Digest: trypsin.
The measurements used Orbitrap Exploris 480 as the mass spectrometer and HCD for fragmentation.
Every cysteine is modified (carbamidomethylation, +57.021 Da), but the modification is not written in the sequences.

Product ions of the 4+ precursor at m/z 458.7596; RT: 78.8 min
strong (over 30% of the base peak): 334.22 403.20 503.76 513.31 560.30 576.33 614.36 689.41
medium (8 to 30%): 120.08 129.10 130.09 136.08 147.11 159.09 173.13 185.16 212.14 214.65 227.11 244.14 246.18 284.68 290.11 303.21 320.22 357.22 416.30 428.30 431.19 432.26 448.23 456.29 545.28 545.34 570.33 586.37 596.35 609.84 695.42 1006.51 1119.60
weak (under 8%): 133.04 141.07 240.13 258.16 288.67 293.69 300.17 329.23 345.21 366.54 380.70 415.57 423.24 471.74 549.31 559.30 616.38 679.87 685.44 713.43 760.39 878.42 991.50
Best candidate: SRLVGTVLN[Ammonia-loss]GYLCLRK
How sure: moderate, 70%
Next best: none in contention
Fragment ions: 129.10 = y1-H2O, 130.09 = y1-NH3, 133.04 = imm C(cam), 136.08 = imm Y, 147.11 = y1, 227.11 = b2-NH3, 244.14 = b2, 288.67 = y4²⁺, 303.21 = y2, 329.23 = a3, 345.21 = y5²⁺, 357.22 = b3, 416.30 = y3, 428.30 = a4, 431.19 = int LN[Ammonia-loss]GY, 456.29 = b4, 503.76 = y8²⁺, 513.31 = b5, 559.30 = y4-NH3, 560.30 = y9²⁺, 576.33 = y4, 586.37 = a6, 596.35 = b6-H2O, 609.84 = y10²⁺, 614.36 = b6, 679.87 = y12-H2O²⁺, 685.44 = a7, 689.41 = y5, 695.42 = b7-H2O, 713.43 = b7, 1006.51 = y8, 1119.60 = y9